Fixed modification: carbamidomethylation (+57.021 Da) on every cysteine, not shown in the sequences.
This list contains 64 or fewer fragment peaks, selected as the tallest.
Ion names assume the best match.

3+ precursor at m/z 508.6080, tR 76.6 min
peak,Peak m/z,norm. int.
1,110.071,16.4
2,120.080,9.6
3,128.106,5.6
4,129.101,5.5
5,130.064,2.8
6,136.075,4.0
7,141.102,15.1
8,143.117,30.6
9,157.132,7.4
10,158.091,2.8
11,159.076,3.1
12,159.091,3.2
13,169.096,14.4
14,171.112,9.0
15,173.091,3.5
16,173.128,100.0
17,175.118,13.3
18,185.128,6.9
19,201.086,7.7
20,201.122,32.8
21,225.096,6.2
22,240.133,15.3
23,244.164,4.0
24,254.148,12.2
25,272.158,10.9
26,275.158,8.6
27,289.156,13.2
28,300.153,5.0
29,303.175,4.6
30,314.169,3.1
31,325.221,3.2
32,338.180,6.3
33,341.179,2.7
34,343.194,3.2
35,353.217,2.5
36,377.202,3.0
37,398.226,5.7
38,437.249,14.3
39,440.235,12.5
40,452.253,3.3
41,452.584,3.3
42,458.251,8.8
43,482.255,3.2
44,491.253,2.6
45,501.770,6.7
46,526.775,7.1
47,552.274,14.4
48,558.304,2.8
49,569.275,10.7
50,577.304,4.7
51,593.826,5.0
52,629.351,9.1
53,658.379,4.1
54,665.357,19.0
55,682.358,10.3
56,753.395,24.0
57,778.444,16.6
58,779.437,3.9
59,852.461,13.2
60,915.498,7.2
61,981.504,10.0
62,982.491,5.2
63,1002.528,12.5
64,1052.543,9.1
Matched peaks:
H immonium	110.071
internal-IA-CO	157.132
y1-NH3	158.091
internal-AS	159.076
internal-AE-CO	173.091
a2	173.128
y1	175.118
internal-IA	185.128
internal-AE	201.086
b2	201.122
a3	244.164
b3-H2O	254.148
b3	272.158
internal-AEV	300.153
y3	303.175
internal-LAE	314.169
b4-H2O	341.179
internal-ASLA	343.194
y7²⁺	377.202
y4	440.235
y9-H2O²⁺	482.255
y9²⁺	491.253
y10²⁺	526.775
y5	569.275
y6	682.358
y7	753.395
y8	852.461
y9	981.504
y10	1052.543
Rank 1: SIASLAEVALEHAGR, probability 99%
Precursor mass error: -5.4 ppm
Cleavages seen: 11 of 14
Protein: HEAT repeat domain-containing protein (NITMOv2_1090, A0A0K2G975)
Species: Nitrospira moscoviensis
Precursor neutral mass: 1522.802 Da
Probably co-isolated: AVPAAISHLIDVYR/3 at m/z 508.95, with b2 171.112, y2 338.180, y3 437.249, y4 552.274, y5 665.357, y6 778.444, y7 915.498, y8 1002.528

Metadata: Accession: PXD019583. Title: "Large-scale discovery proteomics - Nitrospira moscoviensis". Sample from Nitrospira moscoviensis. Recorded for this sample: run type: fraction series; strain: M-1; genome: NZ_CP011801.1; material: cells; medium: NOB mineral salts medium with nitrite; setting: membrane bioreactor, steady state; extract: soluble protein fraction, high pH reversed-phase fractionated; fraction: high pH fraction 6. Protease used: trypsin. Mass spectrometer used: Q Exactive.